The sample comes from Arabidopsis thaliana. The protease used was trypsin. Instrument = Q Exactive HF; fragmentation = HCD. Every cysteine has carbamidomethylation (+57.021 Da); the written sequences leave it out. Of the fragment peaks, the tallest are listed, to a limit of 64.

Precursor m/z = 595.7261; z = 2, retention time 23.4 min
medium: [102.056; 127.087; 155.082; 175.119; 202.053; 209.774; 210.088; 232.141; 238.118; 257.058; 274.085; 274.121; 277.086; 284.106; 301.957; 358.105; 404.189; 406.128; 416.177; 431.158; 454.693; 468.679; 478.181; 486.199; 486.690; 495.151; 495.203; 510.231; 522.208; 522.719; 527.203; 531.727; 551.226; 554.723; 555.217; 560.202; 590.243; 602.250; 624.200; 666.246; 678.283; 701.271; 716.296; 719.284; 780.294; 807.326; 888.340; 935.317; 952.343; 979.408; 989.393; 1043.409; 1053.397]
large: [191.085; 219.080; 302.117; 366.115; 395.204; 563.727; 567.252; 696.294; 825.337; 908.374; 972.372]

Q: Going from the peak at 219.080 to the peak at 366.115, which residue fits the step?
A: It works out to 147.035, which fits methionine (M) with oxidation (residue mass 147.035).

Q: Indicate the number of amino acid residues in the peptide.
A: 10 residues.

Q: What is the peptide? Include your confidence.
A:
  M[+15.9949]AM[+15.9949]EEGDYGR (0.99)

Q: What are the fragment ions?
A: 102.056 immonium E | 155.082 b2-CH4SO | 175.119 y1 | 191.085 a2 | 219.080 b2 | 232.141 y2 | 277.086 internal M[+15.9949]E | 302.117 b3-CH4SO | 366.115 b3 | 395.204 y3 | 406.128 internal M[+15.9949]EE | 431.158 b4-CH4SO | 454.693 y8-CH4SO(2+) | 478.181 y8-NH3(2+) | 486.690 y8(2+) | 510.231 y4 | 522.208 y9(2+) | 560.202 b5-CH4SO | 563.727 precursor-CH4SO(2+) | 567.252 y5 | 624.200 b5 | 678.283 y6-H2O | 696.294 y6 | 807.326 y7-H2O | 825.337 y7 | 908.374 y8-CH4SO | 972.372 y8 | 979.408 y9-CH4SO | 1043.409 y9